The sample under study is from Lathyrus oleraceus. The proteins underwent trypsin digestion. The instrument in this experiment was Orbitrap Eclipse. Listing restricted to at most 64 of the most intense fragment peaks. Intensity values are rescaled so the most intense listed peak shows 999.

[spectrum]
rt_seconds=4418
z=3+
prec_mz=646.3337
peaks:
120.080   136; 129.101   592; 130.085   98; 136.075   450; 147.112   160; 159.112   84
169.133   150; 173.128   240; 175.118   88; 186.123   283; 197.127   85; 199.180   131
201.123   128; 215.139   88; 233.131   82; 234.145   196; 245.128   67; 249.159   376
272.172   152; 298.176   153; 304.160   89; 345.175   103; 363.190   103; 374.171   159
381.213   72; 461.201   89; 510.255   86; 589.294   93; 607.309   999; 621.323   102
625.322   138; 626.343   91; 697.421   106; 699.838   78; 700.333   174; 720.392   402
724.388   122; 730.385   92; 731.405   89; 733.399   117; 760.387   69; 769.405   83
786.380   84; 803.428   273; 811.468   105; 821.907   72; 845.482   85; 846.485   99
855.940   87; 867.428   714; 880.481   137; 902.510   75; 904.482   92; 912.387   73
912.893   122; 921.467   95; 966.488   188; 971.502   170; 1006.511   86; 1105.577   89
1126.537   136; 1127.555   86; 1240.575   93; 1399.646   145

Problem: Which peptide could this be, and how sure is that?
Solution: GKPVTTLNC(cam)VM(ox)LPFESK
How sure: 99%

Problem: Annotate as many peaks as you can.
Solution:
y1: 147.112
y2: 234.145
y3: 363.190
y4: 510.255
y5: 607.309
y5^2+: 304.160
y6: 720.392
y7: 867.428
y8: 966.488
y9: 1126.537
y10: 1240.575
b2: 186.123
b7: 697.421
b8: 811.468
b9: 971.502
y1-H2O: 129.101
y1-NH3: 130.085
y3-H2O: 345.175
y5-H2O: 589.294
y7-CH4SO: 803.428
internal PV-CO: 169.133
internal VT-CO: 173.128
internal PV: 197.127
internal VT: 201.123
internal TL: 215.139
internal PF: 245.128
internal PVT: 298.176
internal PFE: 374.171
internal PFES: 461.201
imm(F): 120.080

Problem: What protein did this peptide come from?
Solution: DNA gyrase subunit B (KIW84_032669, A0A9D4XYK5, Pisum sativum), residues 236 to 252.

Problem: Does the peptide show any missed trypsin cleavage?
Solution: No missed sites.

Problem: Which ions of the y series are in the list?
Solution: y1, y2, y3, y4, y5, y6, y7, y8, y9 and y10.

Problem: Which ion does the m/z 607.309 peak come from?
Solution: The signal at m/z 607.309 corresponds to y5, namely the last 5 residues (PFESK), charge 1+.